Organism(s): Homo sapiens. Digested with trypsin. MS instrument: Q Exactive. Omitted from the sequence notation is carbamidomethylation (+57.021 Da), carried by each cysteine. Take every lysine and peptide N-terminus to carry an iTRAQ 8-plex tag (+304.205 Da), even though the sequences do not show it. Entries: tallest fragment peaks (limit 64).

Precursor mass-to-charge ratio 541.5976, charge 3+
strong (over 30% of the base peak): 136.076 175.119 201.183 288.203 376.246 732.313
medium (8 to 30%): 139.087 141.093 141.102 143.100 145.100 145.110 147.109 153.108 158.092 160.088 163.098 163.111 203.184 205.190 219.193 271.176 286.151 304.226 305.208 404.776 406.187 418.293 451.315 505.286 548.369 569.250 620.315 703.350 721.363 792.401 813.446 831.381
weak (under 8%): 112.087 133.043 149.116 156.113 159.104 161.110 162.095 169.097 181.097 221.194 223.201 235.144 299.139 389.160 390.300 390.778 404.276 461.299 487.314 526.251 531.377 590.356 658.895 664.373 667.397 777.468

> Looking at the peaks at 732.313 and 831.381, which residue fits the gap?
The interval measures 99.068 and matches valine (V), residue mass 99.068.

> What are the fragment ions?
- imm(R-NH3), 112.087
- imm(C(cam)), 133.043
- imm(Y), 136.076
- y1-NH3, 158.092
- y1, 175.119
- b1, 376.246
- y3-NH3, 389.160
- y3, 406.187
- b2, 505.286
- y4, 569.250
- b3, 620.315
- b4-H2O, 703.350
- b4, 721.363
- y5, 732.313
- b5, 792.401
- y6, 831.381

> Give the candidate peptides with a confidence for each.
AEDTAVYYCAR (99%)

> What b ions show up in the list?
b1, b2, b3, b4 and b5.

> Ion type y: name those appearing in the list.
y1, y3, y4, y5 and y6.